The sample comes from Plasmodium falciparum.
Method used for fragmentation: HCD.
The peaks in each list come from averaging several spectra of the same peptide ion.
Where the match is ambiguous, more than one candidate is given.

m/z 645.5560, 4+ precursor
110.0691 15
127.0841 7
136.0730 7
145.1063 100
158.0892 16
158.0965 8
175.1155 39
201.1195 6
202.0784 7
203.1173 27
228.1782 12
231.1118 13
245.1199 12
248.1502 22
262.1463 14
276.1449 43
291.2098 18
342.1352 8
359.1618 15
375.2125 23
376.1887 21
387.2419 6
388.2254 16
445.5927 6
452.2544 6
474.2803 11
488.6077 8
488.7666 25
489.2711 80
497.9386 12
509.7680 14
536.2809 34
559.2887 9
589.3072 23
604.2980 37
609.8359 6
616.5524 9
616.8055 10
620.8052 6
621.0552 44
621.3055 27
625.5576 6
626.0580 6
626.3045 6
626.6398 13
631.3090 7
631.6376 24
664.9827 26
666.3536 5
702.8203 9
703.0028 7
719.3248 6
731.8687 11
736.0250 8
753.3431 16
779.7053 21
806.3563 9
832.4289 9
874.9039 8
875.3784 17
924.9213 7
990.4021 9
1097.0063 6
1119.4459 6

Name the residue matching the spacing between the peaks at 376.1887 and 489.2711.
A difference of 113.0824 is observed; it matches leucine or isoleucine (L/I), residue mass 113.0841.

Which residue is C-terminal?
That is arginine (R).

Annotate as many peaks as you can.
{"175.12": "y1 +R", "262.15": "y2 +S", "376.19": "y3 +N", "489.27": "y4 +I", "604.30": "y5 +D", "719.32": "y6 +D", "806.36": "y7 +S", "276.14": "b1 +[+144.1021]-M", "375.21": "b2 +V", "474.28": "b3 +V", "589.31": "b4 +D", "488.77": "b6++ +K[+144.1021]D", "497.94": "b9+++ +NK[+144.1021]E", "536.28": "b10+++ +D", "158.09": "y1-NH3", "245.12": "y2-NH3", "359.16": "y3-NH3", "875.38": "y8-H3PO4", "990.40": "y9-H3PO4", "1119.45": "y10-H3PO4", "753.34": "y12-H3PO4++", "248.15": "a1", "621.06": "precursor-H3PO4++++", "202.08": "int(NS)", "387.24": "int(NK[+144.1021])", "388.23": "int(DK[+144.1021])", "631.31": "int(DNK[+144.1021]E)", "145.11": "whole tag", "621.31": "precursor-H3PO4++++ M+1"}

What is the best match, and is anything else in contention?
1) [+144.1021]-MVVDK[+144.1021]DNK[+144.1021]EDS[+79.9663]SDDINSR, 90%
2) [+144.1021]-MVVDK[+144.1021]DNK[+144.1021]EDSS[+79.9663]DDINSR, 10%
Same sequence; the site is what is uncertain.

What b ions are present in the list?
b1, b2, b3, b4, b6, b9 and b10.

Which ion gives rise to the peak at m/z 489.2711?
mz=489.2711; ion=y4; description=the last 4 residues (INSR), charge 1+

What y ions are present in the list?
y1, y2, y3, y4, y5, y6 and y7.